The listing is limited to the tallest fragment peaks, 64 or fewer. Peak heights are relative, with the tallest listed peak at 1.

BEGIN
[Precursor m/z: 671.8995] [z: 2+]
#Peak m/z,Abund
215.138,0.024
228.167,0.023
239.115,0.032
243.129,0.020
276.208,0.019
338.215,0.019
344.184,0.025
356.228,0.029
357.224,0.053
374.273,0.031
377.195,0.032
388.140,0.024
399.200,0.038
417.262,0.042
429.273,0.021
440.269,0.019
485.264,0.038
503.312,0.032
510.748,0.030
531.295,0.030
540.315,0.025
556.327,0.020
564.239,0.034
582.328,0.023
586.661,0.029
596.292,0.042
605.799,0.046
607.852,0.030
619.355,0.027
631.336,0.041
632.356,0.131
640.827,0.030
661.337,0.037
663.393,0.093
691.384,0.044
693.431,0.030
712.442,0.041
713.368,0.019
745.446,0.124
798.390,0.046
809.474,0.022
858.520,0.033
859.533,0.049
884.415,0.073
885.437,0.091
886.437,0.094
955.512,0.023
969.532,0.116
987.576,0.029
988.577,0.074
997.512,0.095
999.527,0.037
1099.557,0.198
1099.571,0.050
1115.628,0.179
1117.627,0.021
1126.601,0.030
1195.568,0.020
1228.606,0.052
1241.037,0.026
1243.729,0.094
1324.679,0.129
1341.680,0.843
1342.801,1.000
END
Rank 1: VKQELLEEVKK (firm, 99%)
Mods: none; Monoisotopic mass: 1341.7868 Da; Explained intensity: 21%; Backbone bonds with an ion: 8 of 10; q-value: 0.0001; Stretches of unproven order: V9-K11
What each peak is: 1115.628 -> y9, 632.356 -> y5, 745.446 -> y6, 969.532 -> b8, 1243.729 -> y10, 663.393 -> precursor-NH3++, 485.264 -> b4, 858.520 -> y7, 503.312 -> y4, 374.273 -> y3, 693.431 -> b6-H2O, 356.228 -> b3, 987.576 -> y8, 228.167 -> b2, 338.215 -> b3-H2O

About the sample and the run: Derived from Homo sapiens. The protease here was trypsin. The spectra were recorded on timsTOF Pro. The software merged each recognised isotope cluster into one peak at charge 1.